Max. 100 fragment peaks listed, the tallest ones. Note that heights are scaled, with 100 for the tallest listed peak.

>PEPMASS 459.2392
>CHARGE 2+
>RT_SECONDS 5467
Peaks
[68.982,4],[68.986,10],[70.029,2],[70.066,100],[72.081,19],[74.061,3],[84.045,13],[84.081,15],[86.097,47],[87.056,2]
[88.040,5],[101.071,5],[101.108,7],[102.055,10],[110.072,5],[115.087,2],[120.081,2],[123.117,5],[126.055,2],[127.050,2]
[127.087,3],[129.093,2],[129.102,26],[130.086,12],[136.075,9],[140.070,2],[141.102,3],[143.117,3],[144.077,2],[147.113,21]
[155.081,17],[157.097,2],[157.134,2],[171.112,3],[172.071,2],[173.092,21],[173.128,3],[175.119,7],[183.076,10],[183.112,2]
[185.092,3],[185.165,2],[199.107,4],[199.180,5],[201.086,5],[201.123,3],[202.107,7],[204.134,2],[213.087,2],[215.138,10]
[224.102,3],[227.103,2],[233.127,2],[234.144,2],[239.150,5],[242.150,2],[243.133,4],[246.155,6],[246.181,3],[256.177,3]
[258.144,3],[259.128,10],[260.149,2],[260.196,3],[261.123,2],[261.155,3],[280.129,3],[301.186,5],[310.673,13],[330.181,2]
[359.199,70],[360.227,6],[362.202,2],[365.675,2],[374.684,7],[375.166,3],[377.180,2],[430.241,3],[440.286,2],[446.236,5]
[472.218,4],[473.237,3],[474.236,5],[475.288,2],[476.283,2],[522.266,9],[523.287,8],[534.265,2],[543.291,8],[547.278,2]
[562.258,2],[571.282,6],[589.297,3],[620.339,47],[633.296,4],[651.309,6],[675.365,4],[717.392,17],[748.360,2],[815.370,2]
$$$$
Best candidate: EAPPYGGVK, 99%
Mods: none | Mass error: -1.7 ppm | Cleavages seen: 6 of 8 | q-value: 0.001 | Protein: Acetyl-CoA acetyltransferase, mitochondrial (acat1, Q6AZA0) | Protein's organism: Danio rerio | Measured neutral mass: 916.464 Da | Order taken from the database: E1-A2
What each peak is: P immonium at 70.07, y7 2+ at 359.20, y6 at 620.34, y1-H2O at 129.10, a2 at 173.09, y1 at 147.11, V immonium at 72.08, y7 at 717.39, K-NH3 immonium at 84.08, E-H2O immonium at 84.05, y6 2+ at 310.67, y1-NH3 at 130.09, a1 at 102.06, b2-H2O at 183.08, Y immonium at 136.08, y5 at 523.29, K immonium at 101.11, int(PPYGGV) at 571.28, y4 at 360.23, b2 at 201.09, int(PYGGV) at 474.24, int(PPYGG) at 472.22, b3-H2O at 280.13, int(PYGG) at 375.17, y2 at 246.18, int(GV) at 157.10, b4-H2O at 377.18, int(PY) at 261.12, int(PY-CO) at 233.13

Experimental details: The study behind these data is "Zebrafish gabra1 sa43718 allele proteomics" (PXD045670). The biological source of the sample is Danio rerio. Enzymatic digestion was performed using trypsin. Measured on Q Exactive.